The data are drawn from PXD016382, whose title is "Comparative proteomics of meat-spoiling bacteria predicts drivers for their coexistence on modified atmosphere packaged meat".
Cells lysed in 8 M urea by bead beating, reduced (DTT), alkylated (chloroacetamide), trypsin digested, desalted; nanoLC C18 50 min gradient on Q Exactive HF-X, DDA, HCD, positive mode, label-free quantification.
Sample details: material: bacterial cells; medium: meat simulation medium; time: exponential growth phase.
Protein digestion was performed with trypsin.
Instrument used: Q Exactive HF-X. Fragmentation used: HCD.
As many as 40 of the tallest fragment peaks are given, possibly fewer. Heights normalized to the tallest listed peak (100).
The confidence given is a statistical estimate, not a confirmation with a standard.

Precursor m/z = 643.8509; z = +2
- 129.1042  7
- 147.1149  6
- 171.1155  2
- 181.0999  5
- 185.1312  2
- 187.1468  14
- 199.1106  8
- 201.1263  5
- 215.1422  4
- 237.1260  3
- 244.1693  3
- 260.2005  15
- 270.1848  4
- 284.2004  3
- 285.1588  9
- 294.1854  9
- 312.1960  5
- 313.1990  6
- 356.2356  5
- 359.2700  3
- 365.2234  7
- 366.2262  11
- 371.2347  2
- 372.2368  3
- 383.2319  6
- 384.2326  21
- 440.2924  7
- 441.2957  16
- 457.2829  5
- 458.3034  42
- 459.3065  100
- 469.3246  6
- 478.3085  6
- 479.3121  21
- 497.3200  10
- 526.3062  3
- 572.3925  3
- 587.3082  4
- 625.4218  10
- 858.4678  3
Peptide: ISDAQHVFLEK
Reliability: 90%
Molecular formula: C58H91N15O18
Theoretical neutral mass: 1285.6667 Da
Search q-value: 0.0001
Neutral mass: 1285.687 Da
What each peak is:
- 129.1042  7 "unassigned"
- 147.1149  6 "y1"
- 171.1155  2 "unassigned"
- 181.0999  5 "unassigned"
- 185.1312  2 "unassigned"
- 187.1468  14 "unassigned"
- 199.1106  8 "unassigned"
- 201.1263  5 "b2"
- 215.1422  4 "unassigned"
- 237.1260  3 "unassigned"
- 244.1693  3 "unassigned"
- 260.2005  15 "unassigned"
- 270.1848  4 "unassigned"
- 284.2004  3 "unassigned"
- 285.1588  9 "unassigned"
- 294.1854  9 "unassigned"
- 312.1960  5 "unassigned"
- 313.1990  6 "unassigned"
- 356.2356  5 "unassigned"
- 359.2700  3 "unassigned"
- 365.2234  7 "unassigned"
- 366.2262  11 "unassigned"
- 371.2347  2 "y3-H2O"
- 372.2368  3 "unassigned"
- 383.2319  6 "unassigned"
- 384.2326  21 "unassigned"
- 440.2924  7 "unassigned"
- 441.2957  16 "unassigned"
- 457.2829  5 "unassigned"
- 458.3034  42 "unassigned"
- 459.3065  100 "unassigned"
- 469.3246  6 "unassigned"
- 478.3085  6 "unassigned"
- 479.3121  21 "unassigned"
- 497.3200  10 "unassigned"
- 526.3062  3 "unassigned"
- 572.3925  3 "unassigned"
- 587.3082  4 "y10^2"
- 625.4218  10 "unassigned"
- 858.4678  3 "unassigned"